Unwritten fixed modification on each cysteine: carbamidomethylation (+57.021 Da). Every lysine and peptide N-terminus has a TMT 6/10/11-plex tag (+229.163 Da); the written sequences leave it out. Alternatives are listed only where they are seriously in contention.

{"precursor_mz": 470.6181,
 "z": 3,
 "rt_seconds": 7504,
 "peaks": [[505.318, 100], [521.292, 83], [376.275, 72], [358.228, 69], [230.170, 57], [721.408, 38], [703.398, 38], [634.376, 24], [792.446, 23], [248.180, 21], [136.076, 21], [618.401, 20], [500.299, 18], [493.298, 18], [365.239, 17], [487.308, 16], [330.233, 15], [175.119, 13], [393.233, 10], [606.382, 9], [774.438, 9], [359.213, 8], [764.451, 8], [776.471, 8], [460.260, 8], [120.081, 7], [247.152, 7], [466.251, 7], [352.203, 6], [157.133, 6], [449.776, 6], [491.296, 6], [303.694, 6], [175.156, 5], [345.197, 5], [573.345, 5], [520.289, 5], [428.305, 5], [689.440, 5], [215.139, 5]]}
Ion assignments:
mz,ion
376.275,y1
505.318,y2
618.401,y3
689.440,y4
776.471,y5
358.228,b1
521.292,b2
634.376,b3
721.408,b4
792.446,b5
487.308,y2-H2O
703.398,b4-H2O
774.438,b5-H2O
330.233,a1
493.298,a2
606.382,a3
764.451,a5
136.076,Y immonium
230.170,intact tag
Sequence: QYISAIEK
Conf.: near certain, 99%
Elemental formula: C59[13C]8H110N12[15N]2O18; Matched intensity: 78%; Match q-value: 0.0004; Neutral mass: 1408.832 Da; Order taken from the database: none

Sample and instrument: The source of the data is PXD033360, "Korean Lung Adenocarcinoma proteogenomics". The origin of the sample is Homo sapiens. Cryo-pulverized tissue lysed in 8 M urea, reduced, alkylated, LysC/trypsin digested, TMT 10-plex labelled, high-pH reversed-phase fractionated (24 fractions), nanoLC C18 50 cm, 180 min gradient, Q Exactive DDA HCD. Sample details: material: lung tissue; clinical group: never-smoker lung adenocarcinoma without EGFR or ALK alteration; extract: tryptic peptides, high-pH reversed-phase fraction, global proteome; fraction: 5. Enzymatic digestion was performed using trypsin. Which instrument and fragmentation? Q Exactive and HCD.